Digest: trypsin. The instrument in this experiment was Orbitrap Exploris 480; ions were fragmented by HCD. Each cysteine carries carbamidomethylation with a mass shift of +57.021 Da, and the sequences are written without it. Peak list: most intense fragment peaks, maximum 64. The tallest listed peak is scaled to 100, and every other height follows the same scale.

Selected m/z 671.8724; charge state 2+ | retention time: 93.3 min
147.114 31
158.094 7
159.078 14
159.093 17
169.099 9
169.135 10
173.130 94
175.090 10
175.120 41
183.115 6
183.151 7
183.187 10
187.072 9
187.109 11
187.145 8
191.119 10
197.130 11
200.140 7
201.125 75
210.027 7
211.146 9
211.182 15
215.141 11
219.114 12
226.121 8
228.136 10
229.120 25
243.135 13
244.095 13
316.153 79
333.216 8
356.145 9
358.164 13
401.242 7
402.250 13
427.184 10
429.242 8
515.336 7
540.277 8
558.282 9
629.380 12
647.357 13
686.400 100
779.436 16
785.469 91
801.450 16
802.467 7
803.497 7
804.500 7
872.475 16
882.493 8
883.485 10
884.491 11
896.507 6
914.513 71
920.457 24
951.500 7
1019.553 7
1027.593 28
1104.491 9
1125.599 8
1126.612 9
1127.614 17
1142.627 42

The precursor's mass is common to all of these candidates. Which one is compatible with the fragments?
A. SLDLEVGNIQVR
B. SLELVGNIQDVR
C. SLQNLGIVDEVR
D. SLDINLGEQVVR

A fits best. Ion types: b and y; matched: 13 for A, 3 for B, 3 for C and 7 for D.

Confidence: 0.99
Peak assignments:
y(1)-NH3	158.094
a(2)	173.130
y(1)	175.120
b(2)-H2O	183.115
int NI-CO	200.140
b(2)	201.125
int LE-CO	215.141
int NI	228.136
int LD	229.120
int LE	243.135
b(3)	316.153
int DLE	358.164
a(4)	401.242
y(3)	402.250
b(4)	429.242
y(4)	515.336
b(5)	558.282
y(5)	629.380
y(6)	686.400
y(7)	785.469
y(8)-H2O	896.507
y(8)	914.513
y(9)	1027.593
y(10)-NH3	1125.599
y(10)-NH3 isotope	1126.612
y(10)	1142.627